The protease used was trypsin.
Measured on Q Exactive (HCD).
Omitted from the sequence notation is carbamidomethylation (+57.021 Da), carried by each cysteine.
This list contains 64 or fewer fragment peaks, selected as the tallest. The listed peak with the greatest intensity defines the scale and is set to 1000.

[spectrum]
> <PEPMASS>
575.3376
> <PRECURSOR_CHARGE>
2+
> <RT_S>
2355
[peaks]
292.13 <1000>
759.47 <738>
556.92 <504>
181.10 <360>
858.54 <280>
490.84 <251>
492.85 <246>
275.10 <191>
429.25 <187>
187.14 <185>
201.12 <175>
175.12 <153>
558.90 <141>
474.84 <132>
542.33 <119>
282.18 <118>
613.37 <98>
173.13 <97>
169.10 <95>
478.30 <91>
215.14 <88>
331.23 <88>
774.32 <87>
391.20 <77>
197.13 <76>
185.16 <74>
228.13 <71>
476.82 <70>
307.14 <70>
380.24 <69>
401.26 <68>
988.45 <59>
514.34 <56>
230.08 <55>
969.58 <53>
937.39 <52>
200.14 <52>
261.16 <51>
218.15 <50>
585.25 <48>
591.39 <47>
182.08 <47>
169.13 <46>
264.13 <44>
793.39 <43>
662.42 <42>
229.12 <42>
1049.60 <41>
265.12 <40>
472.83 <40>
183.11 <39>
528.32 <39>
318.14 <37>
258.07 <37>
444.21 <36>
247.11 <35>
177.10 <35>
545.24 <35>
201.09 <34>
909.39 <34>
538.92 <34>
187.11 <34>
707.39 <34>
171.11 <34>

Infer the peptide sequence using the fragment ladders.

Since the precursor at m/z 575.3376 has charge 2+, its neutral mass is 1148.661 Da.

y ladder, starting at 19.018 for water plus a proton, read from the C-terminus:
y2 218.15: +199.13 = a gap, perhaps A + K
y3 331.23: +113.08 = L/I
y4 478.30: +147.07 = F
y5 591.39: +113.09 = L/I
y6 662.42: +71.03 = A
y7 759.47: +97.05 = P
y8 858.54: +99.07 = V
Taking the last y ion from MH+ leaves 291.13 = a gap, perhaps Q + Y

b ladder (N-terminus first), start = proton (1.007):
b2 292.13: +291.12 = a gap, perhaps Q + Y
b3 391.20: +99.07 = V

Result: [gap 291.12]VPALFL[gap 199.13], incomplete where a mass is shown. Each L may be isoleucine.

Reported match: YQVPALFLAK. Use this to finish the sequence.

Gap 291.12 -> YQ (291.122)
Gap 199.13 -> AK (199.132)
The peptide's calculated mass is 1148.659 Da.

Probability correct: 0.99
Assigned peaks: 218.15 -> y2, 331.23 -> y3, 478.30 -> y4, 591.39 -> y5, 662.42 -> y6, 759.47 -> y7, 380.24 -> y7 2+, 858.54 -> y8, 292.13 -> b2, 391.20 -> b3, 200.14 -> y2-H2O, 201.12 -> y2-NH3, 969.58 -> y9-NH3, 275.10 -> b2-NH3, 264.13 -> a2, 282.18 -> internal PAL, 429.25 -> internal PALF, 542.33 -> internal PALFL, 613.37 -> internal PALFLA